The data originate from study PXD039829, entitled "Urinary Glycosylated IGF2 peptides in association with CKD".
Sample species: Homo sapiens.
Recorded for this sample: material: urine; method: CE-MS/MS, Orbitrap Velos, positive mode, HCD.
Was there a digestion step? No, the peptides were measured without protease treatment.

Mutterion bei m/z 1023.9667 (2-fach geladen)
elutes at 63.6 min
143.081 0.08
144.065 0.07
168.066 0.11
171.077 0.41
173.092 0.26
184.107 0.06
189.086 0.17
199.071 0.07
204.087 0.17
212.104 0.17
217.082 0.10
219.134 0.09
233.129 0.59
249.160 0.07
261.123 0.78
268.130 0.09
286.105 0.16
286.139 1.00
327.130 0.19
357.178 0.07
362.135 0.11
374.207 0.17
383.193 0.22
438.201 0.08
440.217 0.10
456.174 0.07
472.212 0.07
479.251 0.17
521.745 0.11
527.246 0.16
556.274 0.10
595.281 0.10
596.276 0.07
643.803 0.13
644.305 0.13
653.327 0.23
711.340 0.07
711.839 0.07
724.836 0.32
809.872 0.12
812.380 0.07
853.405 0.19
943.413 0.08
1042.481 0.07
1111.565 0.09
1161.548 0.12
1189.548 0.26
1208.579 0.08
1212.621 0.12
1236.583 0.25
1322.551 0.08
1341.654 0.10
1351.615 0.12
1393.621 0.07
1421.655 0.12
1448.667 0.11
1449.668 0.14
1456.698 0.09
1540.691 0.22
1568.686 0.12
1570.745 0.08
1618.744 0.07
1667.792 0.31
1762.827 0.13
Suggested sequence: DTYPNDETTERVFPYIS
P(correct): 0.99
Calculated monoisotopic mass: 2045.9218 Da
Matched intensity: 17%
Bonds covered: 8 of 16
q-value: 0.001
Species: Homo sapiens
Neutral mass: 2045.919 Da
Order not shown by the fragments: D1-T2, D6-E7, T8-R11, V12-F13, P14-Y15, I16-S17
Ion assignments: 219.134 y2+; 479.251 y4+; 1212.621 y10+; 1456.698 y12+; 1570.745 y13+; 1667.792 y14+; 217.082 b2+; 1322.551 b11+; 1568.686 b13+; 199.071 b2-H2O+; 362.135 b3-H2O+; 189.086 a2+; 1540.691 a13+